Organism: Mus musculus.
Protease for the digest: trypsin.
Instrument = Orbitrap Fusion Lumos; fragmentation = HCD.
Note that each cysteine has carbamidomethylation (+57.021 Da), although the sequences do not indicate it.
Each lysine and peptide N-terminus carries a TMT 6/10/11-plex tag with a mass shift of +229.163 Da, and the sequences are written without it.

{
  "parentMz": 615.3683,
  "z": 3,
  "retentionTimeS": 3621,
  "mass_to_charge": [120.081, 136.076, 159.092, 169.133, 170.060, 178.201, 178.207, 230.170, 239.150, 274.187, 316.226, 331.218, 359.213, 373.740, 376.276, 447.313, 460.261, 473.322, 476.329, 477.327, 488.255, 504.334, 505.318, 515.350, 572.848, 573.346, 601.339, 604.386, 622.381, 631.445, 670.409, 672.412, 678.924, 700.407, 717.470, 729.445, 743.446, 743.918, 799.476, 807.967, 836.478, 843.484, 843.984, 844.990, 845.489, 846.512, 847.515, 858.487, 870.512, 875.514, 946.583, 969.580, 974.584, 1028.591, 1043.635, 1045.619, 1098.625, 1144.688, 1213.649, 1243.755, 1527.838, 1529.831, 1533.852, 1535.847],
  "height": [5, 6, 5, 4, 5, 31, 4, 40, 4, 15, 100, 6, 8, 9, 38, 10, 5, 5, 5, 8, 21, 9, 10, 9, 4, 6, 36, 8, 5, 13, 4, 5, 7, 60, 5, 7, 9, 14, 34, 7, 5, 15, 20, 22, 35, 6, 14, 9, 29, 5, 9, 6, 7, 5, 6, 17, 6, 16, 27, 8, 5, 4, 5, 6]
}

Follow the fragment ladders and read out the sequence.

Precursor m/z 615.3683, charge 3+, neutral mass 1843.083 Da.

y ions: C-terminus first, starting mass water plus a proton (19.018):
y1 376.276: +357.258 = K(+229.16)
y3 631.445: +255.169 = a gap (could be R + V, in either order)
y5 875.514: +244.069 = a gap (could be D + E, or M(+15.99) + P, in either order)
y6 974.584: +99.070 = V
y7 1045.619: +71.035 = A
y8 1144.688: +99.069 = V
y9 1243.755: +99.067 = V
Gap from the last y ion to MH+: 600.34 = an unread stretch

Here is the b series, read from the N-terminus and starting from a proton (1.007):
b1 359.213: +358.206 = E with the terminal +229.16
b2 488.255: +129.042 = E
b3 601.339: +113.084 = L/I
b4 700.407: +99.068 = V
b5 799.476: +99.069 = V
b6 870.512: +71.036 = A
b7 969.580: +99.068 = V
b8 1098.625: +129.045 = E
b9 1213.649: +115.024 = D
Mass difference, last b ion to MH+ minus H2O: 612.43 = an unread stretch

What the steps support is EELVVAVED[255.169]K; they leave the rest open. L = Leu or Ile.

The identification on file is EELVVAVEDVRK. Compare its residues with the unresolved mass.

VR accounts for the 255.169 gap (calc. 255.170).
The peptide's calculated mass is 1843.082 Da.

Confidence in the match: confident, 99%
Peak identities:
230.17,tag ion
316.23,y3²⁺
331.22,a1
359.21,b1
373.74,y4²⁺
376.28,y1
460.26,a2
488.26,b2
515.35,y2-NH3
572.85,y8²⁺
573.35,a3
601.34,b3
622.38,y9²⁺
631.45,y3
670.41,y10-NH3²⁺
672.41,a4
678.92,y10²⁺
700.41,b4
729.45,y4-NH3
743.45,y11²⁺
799.48,b5
858.49,y5-NH3
870.51,b6
875.51,y5
969.58,b7
974.58,y6
1028.59,y7-NH3
1045.62,y7
1098.63,b8
1144.69,y8
1213.65,b9
1243.76,y9